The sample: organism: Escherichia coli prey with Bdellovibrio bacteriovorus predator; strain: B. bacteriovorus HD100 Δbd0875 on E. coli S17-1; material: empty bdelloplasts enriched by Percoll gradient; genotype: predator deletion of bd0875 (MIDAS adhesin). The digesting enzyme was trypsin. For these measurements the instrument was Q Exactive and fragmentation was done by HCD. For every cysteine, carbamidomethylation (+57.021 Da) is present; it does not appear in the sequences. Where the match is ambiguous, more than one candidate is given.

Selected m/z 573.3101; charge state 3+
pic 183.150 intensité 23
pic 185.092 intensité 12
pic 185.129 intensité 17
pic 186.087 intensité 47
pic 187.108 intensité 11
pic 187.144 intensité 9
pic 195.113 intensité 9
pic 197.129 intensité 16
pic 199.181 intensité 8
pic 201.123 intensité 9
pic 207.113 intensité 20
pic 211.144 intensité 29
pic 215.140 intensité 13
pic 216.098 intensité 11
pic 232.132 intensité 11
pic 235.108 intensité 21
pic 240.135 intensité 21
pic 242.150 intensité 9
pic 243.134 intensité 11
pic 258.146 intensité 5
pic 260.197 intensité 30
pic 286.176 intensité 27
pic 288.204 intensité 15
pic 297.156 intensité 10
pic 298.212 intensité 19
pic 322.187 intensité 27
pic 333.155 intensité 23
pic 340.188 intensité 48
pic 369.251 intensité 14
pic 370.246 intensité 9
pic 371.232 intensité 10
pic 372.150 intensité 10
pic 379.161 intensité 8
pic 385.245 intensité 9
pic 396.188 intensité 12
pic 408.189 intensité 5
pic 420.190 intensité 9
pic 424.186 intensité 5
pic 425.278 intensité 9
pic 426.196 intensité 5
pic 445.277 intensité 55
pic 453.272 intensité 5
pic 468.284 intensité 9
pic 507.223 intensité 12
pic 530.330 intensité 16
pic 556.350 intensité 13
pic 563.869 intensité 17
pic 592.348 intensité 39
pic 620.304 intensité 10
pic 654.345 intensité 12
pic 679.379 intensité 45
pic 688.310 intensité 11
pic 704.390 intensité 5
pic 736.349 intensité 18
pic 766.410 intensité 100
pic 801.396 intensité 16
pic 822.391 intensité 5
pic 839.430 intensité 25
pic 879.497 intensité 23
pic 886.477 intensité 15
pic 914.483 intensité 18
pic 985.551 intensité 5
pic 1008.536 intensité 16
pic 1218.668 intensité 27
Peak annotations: 183.150 [internal-PL-CO]; 186.087 [b2]; 201.123 [internal-IS]; 207.113 [internal-SF-CO]; 211.144 [internal-PL]; 215.140 [internal-LE-CO]; 235.108 [internal-SF]; 240.135 [internal-EK-H2O]; 242.150 [internal-QL]; 243.134 [internal-LE]; 258.146 [internal-EK]; 260.197 [y2]; 333.155 [internal-FGQ]; 340.188 [y6(2+)]; 370.246 [y3-H2O]; 371.232 [y3-NH3]; 372.150 [b4]; 379.161 [internal-SSFG]; 420.190 [internal-SFGQ]; 445.277 [y4]; 453.272 [internal-PLEI]; 468.284 [internal-EKPL]; 592.348 [y5]; 679.379 [y6]; 766.410 [y7]; 822.391 [b8-NH3]; 839.430 [b8]; 879.497 [y8]; 1008.536 [y9]; 1218.668 [y11]
Best match: NAGEKPLEISSFGQLK
Conf.: 0.99
Molecular formula: C76H124N20O25
Calculated monoisotopic mass: 1716.9046 Da
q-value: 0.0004
Observed mass: 1716.908 Da
Peptide ends: one end was not made by the enzyme